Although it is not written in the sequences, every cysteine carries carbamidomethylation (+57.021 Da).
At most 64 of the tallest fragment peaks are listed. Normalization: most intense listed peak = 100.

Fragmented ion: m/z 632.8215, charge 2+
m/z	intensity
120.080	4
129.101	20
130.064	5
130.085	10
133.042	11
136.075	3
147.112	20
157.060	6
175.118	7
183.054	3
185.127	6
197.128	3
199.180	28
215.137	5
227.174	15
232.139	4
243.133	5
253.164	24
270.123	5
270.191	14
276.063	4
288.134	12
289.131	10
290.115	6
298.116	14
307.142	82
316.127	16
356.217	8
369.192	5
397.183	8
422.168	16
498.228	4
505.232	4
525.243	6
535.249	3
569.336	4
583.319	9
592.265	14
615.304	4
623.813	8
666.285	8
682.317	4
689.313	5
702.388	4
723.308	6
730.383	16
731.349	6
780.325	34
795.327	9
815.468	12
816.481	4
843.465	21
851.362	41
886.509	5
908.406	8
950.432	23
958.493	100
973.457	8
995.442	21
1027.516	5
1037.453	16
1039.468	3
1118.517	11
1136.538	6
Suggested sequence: LRPSEFIDCK
Estimated confidence: 0.99
Calculated monoisotopic mass: 1263.6282 Da; Precursor error: +0.2 ppm; Backbone bonds with an ion: 6 of 9; Observed mass: 1263.628 Da
Explained peaks: 958.493 b8, 307.142 y2, 253.164 b2-NH3, 843.465 b7, 995.442 y8, 147.112 y1, 129.101 y1-H2O, 730.383 b6, 422.168 y3, 270.191 b2, 815.468 a7, 1118.517 b9, 133.042 immonium C(cam), 130.085 y1-NH3, 289.131 y2-H2O, 583.319 b5, 397.183 y6-H2O^2+, 623.813 parent-H2O^2+, 290.115 y2-NH3, 689.313 int PSEFID, 120.080 immonium F, 276.063 int DC, 682.317 y5, 498.228 y8^2+, 702.388 a6, 535.249 y4

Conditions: The sample is from Caenorhabditis elegans. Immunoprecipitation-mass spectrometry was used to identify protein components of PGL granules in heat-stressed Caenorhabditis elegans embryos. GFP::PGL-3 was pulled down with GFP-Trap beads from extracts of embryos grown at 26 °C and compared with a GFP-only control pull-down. Sample conditions: material: embryos; treatment: heat stress (26 °C); extract: GFP-Trap immunoprecipitation. Protease used: trypsin. The spectra come from Orbitrap Exploris 480, and fragmentation was by HCD.